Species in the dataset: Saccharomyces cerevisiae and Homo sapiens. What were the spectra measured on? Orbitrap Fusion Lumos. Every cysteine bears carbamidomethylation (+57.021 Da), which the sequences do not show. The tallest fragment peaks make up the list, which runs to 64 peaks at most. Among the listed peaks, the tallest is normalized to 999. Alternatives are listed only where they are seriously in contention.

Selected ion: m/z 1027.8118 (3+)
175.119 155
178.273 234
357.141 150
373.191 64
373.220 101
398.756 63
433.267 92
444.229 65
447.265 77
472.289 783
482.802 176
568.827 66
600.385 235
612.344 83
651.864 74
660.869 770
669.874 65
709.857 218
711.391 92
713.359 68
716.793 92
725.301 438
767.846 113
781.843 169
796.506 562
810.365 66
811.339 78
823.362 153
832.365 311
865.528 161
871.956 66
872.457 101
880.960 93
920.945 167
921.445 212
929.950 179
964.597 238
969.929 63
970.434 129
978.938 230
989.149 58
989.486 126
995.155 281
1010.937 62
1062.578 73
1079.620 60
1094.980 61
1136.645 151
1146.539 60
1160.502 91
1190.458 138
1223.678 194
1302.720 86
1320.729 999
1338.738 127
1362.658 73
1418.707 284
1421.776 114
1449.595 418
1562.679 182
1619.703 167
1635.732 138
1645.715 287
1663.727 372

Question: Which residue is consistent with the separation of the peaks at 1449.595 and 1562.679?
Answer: A gap of 113.084 fits leucine or isoleucine (L/I), residue mass 113.084.

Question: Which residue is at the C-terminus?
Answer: Residue: arginine (R).

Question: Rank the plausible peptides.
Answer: MKDNEEREQSSDLTPSGDVS[+79.9663]PVKPLSR, confident

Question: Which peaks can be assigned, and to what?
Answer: 175.119 [y1]; 357.141 [int(PSGD)]; 398.756 [y7^2]; 433.267 [y8-H3PO4^2]; 472.289 [y4]; 482.802 [y9-H3PO4^2]; 568.827 [y11-H3PO4^2]; 600.385 [y5]; 612.344 [y12-H3PO4^2]; 660.869 [y13-H3PO4^2]; 709.857 [y13^2]; 711.391 [y14-H3PO4^2]; 716.793 [b12-NH3^2]; 725.301 [b12^2]; 781.843 [b13^2]; 796.506 [y7]; 823.362 [b14-H2O^2]; 832.365 [b14^2]; 865.528 [y8-H3PO4]; 964.597 [y9-H3PO4]; 995.155 [precursor-H3PO4^3]; 1062.578 [y9]; 1079.620 [y10-H3PO4]; 1136.645 [y11-H3PO4]; 1160.502 [b9]; 1223.678 [y12-H3PO4]; 1320.729 [y13-H3PO4]; 1362.658 [y25-H3PO4^2]; 1418.707 [y13]; 1421.776 [y14-H3PO4]; 1449.595 [b12]; 1562.679 [b13]; 1635.732 [a14]; 1645.715 [b14-H2O]; 1663.727 [b14]

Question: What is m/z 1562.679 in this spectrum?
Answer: At m/z 1562.679: b13, corresponding to the first 13 residues (MKDNEEREQSSDL), charge 1+.

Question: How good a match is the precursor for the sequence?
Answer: The calculated m/z is 1027.8113, so the error is +0.5 ppm.

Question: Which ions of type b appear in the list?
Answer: b9, b12, b13 and b14.